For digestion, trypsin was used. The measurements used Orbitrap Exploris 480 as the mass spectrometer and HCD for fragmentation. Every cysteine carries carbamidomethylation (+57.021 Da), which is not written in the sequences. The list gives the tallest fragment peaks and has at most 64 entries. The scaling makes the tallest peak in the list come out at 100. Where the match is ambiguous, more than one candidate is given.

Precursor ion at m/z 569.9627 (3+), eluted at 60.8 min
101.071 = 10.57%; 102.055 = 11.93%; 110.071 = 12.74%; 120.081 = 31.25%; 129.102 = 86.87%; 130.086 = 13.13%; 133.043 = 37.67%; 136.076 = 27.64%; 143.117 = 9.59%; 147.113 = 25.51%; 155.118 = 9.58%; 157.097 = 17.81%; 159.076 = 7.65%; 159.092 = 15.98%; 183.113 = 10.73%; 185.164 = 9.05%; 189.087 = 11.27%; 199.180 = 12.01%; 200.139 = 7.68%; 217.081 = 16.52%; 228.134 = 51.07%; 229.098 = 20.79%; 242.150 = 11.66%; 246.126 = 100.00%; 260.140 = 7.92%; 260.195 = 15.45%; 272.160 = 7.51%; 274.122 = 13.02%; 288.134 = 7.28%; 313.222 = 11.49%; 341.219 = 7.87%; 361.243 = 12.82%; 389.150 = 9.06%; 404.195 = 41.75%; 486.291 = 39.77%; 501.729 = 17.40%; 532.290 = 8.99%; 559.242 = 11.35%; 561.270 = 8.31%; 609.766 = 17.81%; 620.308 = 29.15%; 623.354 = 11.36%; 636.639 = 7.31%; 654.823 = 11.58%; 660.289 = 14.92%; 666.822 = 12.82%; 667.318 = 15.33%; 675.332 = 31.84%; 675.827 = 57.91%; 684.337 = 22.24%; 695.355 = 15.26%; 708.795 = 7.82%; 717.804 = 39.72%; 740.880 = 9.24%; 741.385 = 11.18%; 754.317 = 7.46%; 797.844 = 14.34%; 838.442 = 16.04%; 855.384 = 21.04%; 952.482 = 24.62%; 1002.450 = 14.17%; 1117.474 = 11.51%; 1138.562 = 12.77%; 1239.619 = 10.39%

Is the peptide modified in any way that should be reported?
No modification to report.

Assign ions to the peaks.
  101.07 immonium Q
  102.06 immonium E
  110.07 immonium H
  129.10 y1-H2O
  130.09 y1-NH3
  147.11 y1
  159.09 immonium W
  200.14 a3
  228.13 b3
  260.20 y2
  313.22 a4
  341.22 b4
  486.29 y4
  561.27 y9-NH3(2+)
  620.31 y10(2+)
  623.35 y5
  675.33 y11-H2O(2+)
  675.83 y11-NH3(2+)
  684.34 y11(2+)
  740.88 y12(2+)
  741.39 y12(2+) M+1
  838.44 y7
  952.48 y8
  1138.56 y9
  1239.62 y10

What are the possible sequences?
GGLIQTWNSQHPELK
Confidence: 99%
Could also be: none close

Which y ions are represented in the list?
y1, y2, y4, y5, y7, y8, y9, y10, y11 and y12.

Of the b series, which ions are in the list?
b3 and b4.

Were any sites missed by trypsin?
Count: 0.